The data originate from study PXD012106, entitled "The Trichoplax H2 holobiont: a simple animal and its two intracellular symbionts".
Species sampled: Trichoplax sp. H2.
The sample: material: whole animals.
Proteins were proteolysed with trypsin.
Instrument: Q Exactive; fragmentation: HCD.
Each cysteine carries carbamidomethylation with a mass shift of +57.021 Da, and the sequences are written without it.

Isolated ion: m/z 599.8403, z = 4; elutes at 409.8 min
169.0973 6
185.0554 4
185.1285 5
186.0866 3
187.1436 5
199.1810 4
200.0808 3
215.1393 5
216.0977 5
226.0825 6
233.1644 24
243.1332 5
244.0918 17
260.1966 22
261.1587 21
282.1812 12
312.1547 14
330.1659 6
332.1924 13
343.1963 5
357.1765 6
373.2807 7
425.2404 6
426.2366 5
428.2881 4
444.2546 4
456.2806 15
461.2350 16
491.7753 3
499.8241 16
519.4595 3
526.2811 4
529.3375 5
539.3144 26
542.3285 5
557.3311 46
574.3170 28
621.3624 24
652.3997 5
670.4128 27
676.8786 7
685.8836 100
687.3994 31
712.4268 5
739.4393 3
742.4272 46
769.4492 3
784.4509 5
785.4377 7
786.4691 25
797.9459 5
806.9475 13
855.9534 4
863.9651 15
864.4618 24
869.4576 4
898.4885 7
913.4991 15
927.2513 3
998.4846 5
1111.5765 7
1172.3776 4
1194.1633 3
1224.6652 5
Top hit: KVDITINEIEQDLRDGLALIK, 99%
Chemical formula: C105H182N28O35
Precursor error: -0.1 ppm
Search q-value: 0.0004
Observed mass: 2395.332 Da
Peak labels:
185.1285 → LA internal
187.1436 → y3^2
215.1393 → IT internal
216.0977 → NE-28 internal
226.0825 → NE-18 internal
243.1332 → EI internal
244.0918 → NE internal
260.1966 → y2
312.1547 → DIT-18 internal
330.1659 → DIT internal
343.1963 → b3
357.1765 → INE internal
373.2807 → y3
428.2881 → a4
456.2806 → b4
499.8241 → y9^2
529.3375 → a5
539.3144 → b5-18
557.3311 → b5
621.3624 → y11^2
652.3997 → b6-18
670.4128 → b6
676.8786 → y12-18^2
685.8836 → y12^2
712.4268 → y7-17
742.4272 → y13^2
784.4509 → b7
797.9459 → y14-18^2
806.9475 → y14^2
863.9651 → y15^2
864.4618 → y15^2 iso1
913.4991 → b8